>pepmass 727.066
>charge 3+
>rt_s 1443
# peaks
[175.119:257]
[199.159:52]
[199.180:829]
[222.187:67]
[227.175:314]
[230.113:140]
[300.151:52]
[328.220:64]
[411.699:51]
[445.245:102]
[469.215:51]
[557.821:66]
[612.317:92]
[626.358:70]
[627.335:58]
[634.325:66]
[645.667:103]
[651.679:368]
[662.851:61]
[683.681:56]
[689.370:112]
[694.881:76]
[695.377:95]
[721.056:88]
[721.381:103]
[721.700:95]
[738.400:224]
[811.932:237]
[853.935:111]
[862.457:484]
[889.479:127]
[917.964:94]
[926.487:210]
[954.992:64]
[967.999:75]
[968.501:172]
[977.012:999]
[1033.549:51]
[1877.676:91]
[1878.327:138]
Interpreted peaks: y16++ at 977.012; a2 at 199.180; y14++ at 862.457; y16+++ at 651.679; b2 at 227.175; y1 at 175.119; y13++ at 811.932; y12++ at 738.400; y15++ at 926.487; y16-NH3++ at 968.501; int TQ at 230.113; y17+++ at 689.370; y14-NH3++ at 853.935; precursor-NH3+++ at 721.381; y11++ isotope at 695.377; y15-NH3++ at 917.964; precursor-H2O+++ at 721.056; y11++ at 694.881; y16-H2O++ at 967.999; y10++ at 626.358; y9++ at 557.821; b3 at 328.220; y17++ at 1033.549
Proposed peptide: LITQTFSHHNQLAQKTRR
Match confidence: 99%
Chemical formula: C94H155N33O27 | Backbone bonds with an ion: 10 of 17 | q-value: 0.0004 | Protein: Nuclear migration protein nudC (NUDC, Q9Y266) | Location: 54-71 | Neutral mass: 2178.176 Da | Order not shown by the fragments: N10-R17

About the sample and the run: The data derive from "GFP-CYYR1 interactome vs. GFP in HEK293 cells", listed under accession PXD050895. Sample source (organism): Homo sapiens. Conditions of this sample: strain: HEK293; material: cell lysate; extract: GFP-Trap affinity pull-down. The enzyme used for digestion was trypsin. Mass spectrometer: Q Exactive HF-X. Fragmentation method: HCD.